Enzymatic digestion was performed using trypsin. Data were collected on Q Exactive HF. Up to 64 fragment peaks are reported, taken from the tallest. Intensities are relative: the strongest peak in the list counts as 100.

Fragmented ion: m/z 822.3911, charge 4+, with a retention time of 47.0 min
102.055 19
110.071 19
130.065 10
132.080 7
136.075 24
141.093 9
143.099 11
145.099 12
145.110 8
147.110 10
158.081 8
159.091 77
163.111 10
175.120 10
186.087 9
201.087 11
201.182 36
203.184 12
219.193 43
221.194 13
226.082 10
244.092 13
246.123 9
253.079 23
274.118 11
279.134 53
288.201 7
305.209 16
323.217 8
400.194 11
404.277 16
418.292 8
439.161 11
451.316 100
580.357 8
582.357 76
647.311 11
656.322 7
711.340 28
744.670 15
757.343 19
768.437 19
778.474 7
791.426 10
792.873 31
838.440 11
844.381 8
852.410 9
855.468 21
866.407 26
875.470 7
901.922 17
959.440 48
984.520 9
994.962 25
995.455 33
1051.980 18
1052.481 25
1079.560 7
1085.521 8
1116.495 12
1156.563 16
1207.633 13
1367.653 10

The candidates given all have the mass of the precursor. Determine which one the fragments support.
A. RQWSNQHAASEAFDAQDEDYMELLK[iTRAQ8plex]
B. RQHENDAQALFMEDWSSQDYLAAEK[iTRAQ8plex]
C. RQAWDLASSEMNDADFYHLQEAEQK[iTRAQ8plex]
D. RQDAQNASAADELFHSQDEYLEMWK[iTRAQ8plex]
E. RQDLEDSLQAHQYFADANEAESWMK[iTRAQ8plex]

Select E (RQDLEDSLQAHQYFADANEAESWMK[iTRAQ8plex]).

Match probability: 0.99
Fragment matches: 451.316 y1, 582.357 y2, 768.437 y3, 855.468 y4, 984.520 y5, 400.194 b3, 757.343 b6, 844.381 b7, 1085.521 b9, 1156.563 b10, 647.311 b11(2+), 711.340 b12(2+), 792.873 b13(2+), 866.407 b14(2+), 901.922 b15(2+), 959.440 b16(2+), 994.962 b17(2+), 1051.980 b18(2+), 1116.495 b19(2+), 744.670 b19(3+), 838.440 y4-17, 186.087 int(AN), 201.087 int(EA), 244.092 int(QD), 246.123 int(SW-28), 274.118 int(SW), 102.055 immonium E, 110.071 immonium H, 136.075 immonium Y, 159.091 immonium W, 995.455 b17(2+) iso1, 1052.481 b18(2+) iso1